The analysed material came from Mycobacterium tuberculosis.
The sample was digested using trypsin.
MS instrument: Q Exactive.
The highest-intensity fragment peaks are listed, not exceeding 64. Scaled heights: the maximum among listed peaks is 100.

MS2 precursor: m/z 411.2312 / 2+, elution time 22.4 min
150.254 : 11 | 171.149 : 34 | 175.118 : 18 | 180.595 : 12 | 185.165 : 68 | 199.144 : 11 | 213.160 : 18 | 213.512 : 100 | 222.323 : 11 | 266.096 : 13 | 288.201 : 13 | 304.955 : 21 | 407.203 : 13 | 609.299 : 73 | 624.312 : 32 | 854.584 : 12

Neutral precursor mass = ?
From (m/z − 1.00728) × 2 we get 820.448 Da.

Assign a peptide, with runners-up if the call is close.
LVTTMTR
P(correct): 95%
Runners-up: none found

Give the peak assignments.
y1 at 175.118; a2 at 185.165; b2 at 213.160; y3 at 407.203; y5 at 609.299

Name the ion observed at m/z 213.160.
The identity of the m/z 213.160 peak is b2: the first 2 residues (LV), charge 1+.

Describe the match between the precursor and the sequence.
Error +0.2 ppm vs. calculated m/z 411.2311.